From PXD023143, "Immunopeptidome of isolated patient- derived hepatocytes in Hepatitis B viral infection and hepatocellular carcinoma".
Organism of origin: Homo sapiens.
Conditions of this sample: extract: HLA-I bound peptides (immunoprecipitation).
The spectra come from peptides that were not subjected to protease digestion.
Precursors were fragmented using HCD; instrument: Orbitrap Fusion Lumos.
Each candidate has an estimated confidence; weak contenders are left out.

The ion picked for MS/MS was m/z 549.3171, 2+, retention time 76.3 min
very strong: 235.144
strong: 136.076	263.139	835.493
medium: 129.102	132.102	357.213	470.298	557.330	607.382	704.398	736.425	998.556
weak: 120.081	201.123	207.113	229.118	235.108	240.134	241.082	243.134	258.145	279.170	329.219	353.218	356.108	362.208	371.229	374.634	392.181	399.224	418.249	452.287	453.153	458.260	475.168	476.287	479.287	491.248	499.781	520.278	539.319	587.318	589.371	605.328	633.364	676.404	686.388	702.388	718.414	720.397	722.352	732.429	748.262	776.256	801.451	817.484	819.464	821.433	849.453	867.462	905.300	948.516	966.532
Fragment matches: 120.08 immonium F | 132.10 y1 | 136.08 immonium Y | 201.12 internal IS | 207.11 internal SF-CO | 229.12 internal VE | 235.11 internal SF | 235.14 a2 | 240.13 internal EK-H2O | 258.15 internal EK | 263.14 b2 | 279.17 y2 | 329.22 internal KIS | 353.22 internal EKI-H2O | 357.21 internal VEK | 362.21 b3 | 371.23 internal EKI | 392.18 internal YVE | 418.25 y7++ | 458.26 internal EKIS | 470.30 internal VEKI | 476.29 internal KISF | 479.29 y4 | 491.25 b4 | 499.78 y8++ | 520.28 internal YVEK | 589.37 y5-H2O | 607.38 y5 | 718.41 y6-H2O | 732.43 b6 | 736.43 y6 | 801.45 b7-H2O | 817.48 y7-H2O | 819.46 b7 | 835.49 y7 | 948.52 b8-H2O | 966.53 b8 | 998.56 y8
Putative IDs:
- VYVEKISFL: 99%
Modifications: none | Molecular formula: C54H84N10O14 | Backbone bonds with an ion: 8 of 8 | From protein: Volume-regulated anion channel subunit LRRC8E (LRRC8E, Q6NSJ5) | Order taken from the database: none